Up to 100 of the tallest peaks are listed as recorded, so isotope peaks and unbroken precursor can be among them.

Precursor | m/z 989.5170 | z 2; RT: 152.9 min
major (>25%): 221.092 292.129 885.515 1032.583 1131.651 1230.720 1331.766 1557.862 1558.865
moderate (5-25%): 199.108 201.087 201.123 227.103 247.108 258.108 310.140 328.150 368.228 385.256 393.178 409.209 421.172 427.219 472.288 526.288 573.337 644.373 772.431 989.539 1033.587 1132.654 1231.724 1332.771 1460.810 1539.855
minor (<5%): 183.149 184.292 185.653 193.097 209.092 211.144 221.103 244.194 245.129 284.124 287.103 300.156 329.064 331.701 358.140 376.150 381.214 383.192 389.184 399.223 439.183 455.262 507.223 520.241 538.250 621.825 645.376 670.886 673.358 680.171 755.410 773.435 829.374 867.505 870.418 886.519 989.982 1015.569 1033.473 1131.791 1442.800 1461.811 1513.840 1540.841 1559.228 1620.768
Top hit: YGAEPETVVFLQATSPLR (almost certain)
Modified residues: none
Calculated monoisotopic mass: 1977.0207 Da
Mass error: -0.7 ppm
Source protein: Acylneuraminate cytidylyltransferase (neuA, Q8KDA1)
Location: 95-112
Precursor neutral mass: 1977.019 Da
Stretches of unproven order: Y1-G2, P16-R18
Assigned peaks:
183.149	internal-PL-CO
193.097	a2
199.108	internal-EP-CO
201.087	internal-AE
201.123	internal-TV
209.092	internal-EP-H2O
211.144	internal-PL
221.092	b2
227.103	internal-EP
258.108	internal-GAE
292.129	b3
310.140	internal-PET-H2O
328.150	internal-PET
368.228	y3-NH3
385.256	y3
393.178	a4
399.223	internal-TSPL
421.172	b4
427.219	internal-PETV
455.262	y4-NH3
472.288	y4
526.288	internal-PETVV
573.337	y5
644.373	y6
645.376	y6 M+1
673.358	internal-PETVVF
755.410	y7-NH3
772.431	y7
773.435	y7 M+1
829.374	b8-H2O
867.505	y8-H2O
885.515	y8
886.519	y8 M+1
1032.583	y9
1033.587	y9 M+1
1131.651	y10
1132.654	y10 M+1
1230.720	y11
1231.724	y11 M+1
1331.766	y12
1332.771	y12 M+1
1442.800	y13-H2O
1460.810	y13
1461.811	y13 M+1
1539.855	y14-H2O
1557.862	y14
1558.865	y14 M+1

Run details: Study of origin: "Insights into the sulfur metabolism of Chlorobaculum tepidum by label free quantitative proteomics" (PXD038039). Sample origin: Chlorobaculum tepidum TLS. The sample: material: whole cell lysate; time: 20 hours post incubation. The proteins underwent trypsin digestion. The technique used to fragment the peptides was HCD.